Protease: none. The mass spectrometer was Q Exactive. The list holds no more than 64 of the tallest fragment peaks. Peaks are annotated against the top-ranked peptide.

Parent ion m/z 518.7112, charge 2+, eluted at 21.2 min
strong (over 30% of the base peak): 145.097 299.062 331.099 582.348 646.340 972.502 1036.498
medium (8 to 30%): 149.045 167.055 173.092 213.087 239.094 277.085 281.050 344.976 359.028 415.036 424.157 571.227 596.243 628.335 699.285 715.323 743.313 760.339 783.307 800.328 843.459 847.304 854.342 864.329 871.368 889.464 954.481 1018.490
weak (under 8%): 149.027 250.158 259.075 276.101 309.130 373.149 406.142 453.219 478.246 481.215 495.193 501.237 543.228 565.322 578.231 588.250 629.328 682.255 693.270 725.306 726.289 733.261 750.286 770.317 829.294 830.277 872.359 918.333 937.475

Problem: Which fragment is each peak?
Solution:
m/z 693.27: y(5)+
m/z 750.29: y(6)+
m/z 864.33: y(7)+
m/z 173.09: b(2)+
m/z 481.22: b(5)+
m/z 596.24: b(6)+
m/z 743.31: b(7)+
m/z 871.37: b(8)+
m/z 276.10: y(2)-H2O+
m/z 277.09: y(2)-NH3+
m/z 424.16: y(3)-NH3+
m/z 733.26: y(6)-NH3+
m/z 800.33: y(7)-CH4SO+
m/z 847.30: y(7)-NH3+
m/z 918.33: y(8)-NH3+
m/z 578.23: b(6)-H2O+
m/z 725.31: b(7)-H2O+
m/z 726.29: b(7)-NH3+
m/z 854.34: b(8)-NH3+
m/z 145.10: a(2)+
m/z 453.22: a(5)+
m/z 309.13: internal-NGH

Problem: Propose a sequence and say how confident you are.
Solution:
#1 TANGHDFQM(ox)	near certain

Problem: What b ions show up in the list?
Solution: b2, b5, b6, b7 and b8.

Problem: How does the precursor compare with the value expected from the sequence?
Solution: Expected m/z 518.7113; deviation -0.1 ppm.